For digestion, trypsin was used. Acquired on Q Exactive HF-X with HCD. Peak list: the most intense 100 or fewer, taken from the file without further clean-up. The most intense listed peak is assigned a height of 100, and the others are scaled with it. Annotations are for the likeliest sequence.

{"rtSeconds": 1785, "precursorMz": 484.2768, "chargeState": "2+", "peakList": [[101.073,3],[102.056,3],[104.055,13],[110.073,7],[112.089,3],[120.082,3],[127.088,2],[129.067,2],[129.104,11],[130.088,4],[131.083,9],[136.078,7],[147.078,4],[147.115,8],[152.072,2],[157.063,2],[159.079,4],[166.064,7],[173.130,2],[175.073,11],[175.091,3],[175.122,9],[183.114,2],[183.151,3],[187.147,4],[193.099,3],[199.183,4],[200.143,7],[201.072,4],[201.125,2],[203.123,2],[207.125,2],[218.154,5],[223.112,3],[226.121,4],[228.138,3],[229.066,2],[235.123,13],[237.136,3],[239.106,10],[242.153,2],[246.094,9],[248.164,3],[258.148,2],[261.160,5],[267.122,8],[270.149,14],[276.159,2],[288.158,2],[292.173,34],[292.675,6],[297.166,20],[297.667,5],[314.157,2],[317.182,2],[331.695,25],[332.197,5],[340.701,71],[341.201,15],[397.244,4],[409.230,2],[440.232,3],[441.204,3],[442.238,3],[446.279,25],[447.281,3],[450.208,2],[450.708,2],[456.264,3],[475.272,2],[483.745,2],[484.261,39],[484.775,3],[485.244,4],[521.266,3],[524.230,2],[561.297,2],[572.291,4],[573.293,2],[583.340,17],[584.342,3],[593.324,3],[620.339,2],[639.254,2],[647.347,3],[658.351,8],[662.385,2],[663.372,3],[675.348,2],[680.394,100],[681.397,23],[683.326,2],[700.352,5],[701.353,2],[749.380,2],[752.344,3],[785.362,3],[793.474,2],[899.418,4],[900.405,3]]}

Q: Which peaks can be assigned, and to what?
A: [(110.073, "Imm-H"), (112.089, "Imm-R-NH3"), (131.083, "int GT-CO"), (147.078, "a2"), (157.063, "b2-H2O"), (159.079, "int GT"), (173.130, "int SI-CO"), (175.073, "b2"), (175.122, "y1"), (183.114, "int SI-H2O"), (201.125, "int SI"), (207.125, "int PH-CO"), (235.123, "int PH"), (270.149, "b3-H2O"), (288.158, "b3"), (292.173, "y5++"), (292.675, "y5++ M+1"), (331.695, "y6-H2O++"), (332.197, "y6-H2O++ M+1"), (340.701, "y6++"), (341.201, "y6++ M+1"), (397.244, "y7++"), (446.279, "y4"), (447.281, "y4 M+1"), (475.272, "precursor-H2O++"), (583.340, "y5"), (584.342, "y5 M+1"), (662.385, "y6-H2O"), (663.372, "y6-NH3"), (680.394, "y6"), (681.397, "y6 M+1"), (793.474, "y7")]

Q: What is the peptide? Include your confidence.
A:
  SSIPHGTIR: confident, 99%

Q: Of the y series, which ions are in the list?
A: y1, y4, y5, y6 and y7.

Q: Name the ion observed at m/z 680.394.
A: The annotation at m/z 680.394 is y6, which stands for the last 6 residues (PHGTIR), charge 1+.

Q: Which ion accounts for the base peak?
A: mz=680.394; ion=y6; description=the last 6 residues (PHGTIR), charge 1+

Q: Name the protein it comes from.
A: Peptidase T (pepT, A0A2R8A0R2, Carnobacterium divergens), residues 161 to 169.